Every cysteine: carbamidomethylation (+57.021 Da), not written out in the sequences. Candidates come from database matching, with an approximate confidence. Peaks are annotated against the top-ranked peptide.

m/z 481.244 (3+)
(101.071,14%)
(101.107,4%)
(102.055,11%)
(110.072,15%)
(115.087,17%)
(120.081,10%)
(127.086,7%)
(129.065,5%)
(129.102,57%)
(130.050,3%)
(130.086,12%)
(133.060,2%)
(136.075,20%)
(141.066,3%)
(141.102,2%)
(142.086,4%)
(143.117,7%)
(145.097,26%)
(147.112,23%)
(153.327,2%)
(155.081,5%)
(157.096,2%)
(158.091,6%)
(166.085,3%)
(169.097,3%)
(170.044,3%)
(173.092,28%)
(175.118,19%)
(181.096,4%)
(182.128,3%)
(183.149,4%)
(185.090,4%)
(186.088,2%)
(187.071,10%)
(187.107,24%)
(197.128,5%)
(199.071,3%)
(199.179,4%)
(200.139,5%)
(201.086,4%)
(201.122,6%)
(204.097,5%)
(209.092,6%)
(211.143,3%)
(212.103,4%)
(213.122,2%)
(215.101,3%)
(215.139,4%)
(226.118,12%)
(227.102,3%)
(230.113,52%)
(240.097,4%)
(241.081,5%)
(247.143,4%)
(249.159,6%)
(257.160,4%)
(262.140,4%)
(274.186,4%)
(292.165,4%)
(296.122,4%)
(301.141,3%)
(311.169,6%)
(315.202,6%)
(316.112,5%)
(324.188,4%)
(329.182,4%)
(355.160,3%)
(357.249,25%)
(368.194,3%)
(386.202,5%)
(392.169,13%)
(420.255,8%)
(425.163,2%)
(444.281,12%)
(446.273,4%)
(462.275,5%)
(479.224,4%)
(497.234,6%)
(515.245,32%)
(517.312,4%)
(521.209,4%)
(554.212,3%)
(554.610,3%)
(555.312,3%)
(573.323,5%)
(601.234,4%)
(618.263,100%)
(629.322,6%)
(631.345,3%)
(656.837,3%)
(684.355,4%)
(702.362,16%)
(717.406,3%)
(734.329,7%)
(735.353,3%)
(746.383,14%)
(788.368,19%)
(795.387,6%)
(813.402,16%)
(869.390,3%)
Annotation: immonium Q (101.071) | a1 (101.107) | immonium E (102.055) | y1-H2O (129.102) | y1-NH3 (130.086) | y1 (147.112) | b2-H2O (182.128) | b4-NH3 2+ (185.090) | b2 (200.139) | b3-H2O (311.169) | int EGE (316.112) | b3 (329.182) | int EPQ (355.160) | y3 (357.249) | b4-H2O (368.194) | b4 (386.202) | y4 (444.281) | b5-H2O (497.234) | b5 (515.245) | y5-H2O (555.312) | y5 (573.323) | y6-H2O (684.355) | y6 (702.362) | y7-NH3 (813.402) | b8 (869.390)
Matches:
1) KAEGEPQEESPLK, very high
Mods: none; Calculated mass: 1440.7096 Da; Bond coverage: 9 of 12; Order taken from the database: K1-A2, P6-Q7, P11-L12

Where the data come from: Sample origin: Rattus norvegicus. Recorded for this sample: material: bone marrow mesenchymal stem cells (lysate); pull-down: anti-IPO7 antibody; extract: immunoprecipitate. The enzyme used for digestion was trypsin. Instrument | Q Exactive. Where isotope peaks gave a fragment's charge, it was converted to its singly charged m/z.